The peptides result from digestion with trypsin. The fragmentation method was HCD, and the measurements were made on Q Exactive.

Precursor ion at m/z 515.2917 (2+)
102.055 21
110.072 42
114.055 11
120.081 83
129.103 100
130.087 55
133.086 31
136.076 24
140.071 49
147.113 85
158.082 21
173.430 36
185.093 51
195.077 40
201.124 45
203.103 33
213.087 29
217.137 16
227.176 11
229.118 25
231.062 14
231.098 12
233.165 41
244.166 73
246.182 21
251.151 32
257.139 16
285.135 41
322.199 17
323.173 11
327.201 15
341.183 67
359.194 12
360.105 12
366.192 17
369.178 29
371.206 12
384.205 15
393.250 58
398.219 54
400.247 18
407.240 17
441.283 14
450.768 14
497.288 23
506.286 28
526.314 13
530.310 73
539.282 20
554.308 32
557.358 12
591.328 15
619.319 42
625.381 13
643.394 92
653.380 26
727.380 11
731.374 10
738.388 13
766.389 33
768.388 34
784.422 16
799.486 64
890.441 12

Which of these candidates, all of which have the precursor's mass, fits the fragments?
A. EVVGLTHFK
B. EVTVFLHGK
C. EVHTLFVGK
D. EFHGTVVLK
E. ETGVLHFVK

ETGVLHFVK, listed as E. Ion matches (b and y): 3 for A, 3 for B, 4 for C, 2 for D and 10 for E.

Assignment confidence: 0.99
Fragment ions: y1 +K 147.113, y2 +V 246.182, y3 +F 393.250, y4 +H 530.310, y5 +L 643.394, y5 2+ 322.199, y7 +GV 799.486, y7 2+ 400.247, y8 2+ +T 450.768, b2 +ET 231.098, y1-H2O 129.103, y1-NH3 130.087, b2-H2O 213.087, b4-H2O 369.178, b6-H2O 619.319, b7-H2O 766.389, a1 102.055, a2 203.103, prec-H2O 2+ 506.286, int. LH 251.151, int. HF-CO 257.139, int. HF 285.135, int. HFV 384.205, int. LHF 398.219, int. GVLH 407.240, int. VLHF 497.288, imm H 110.072, imm F 120.081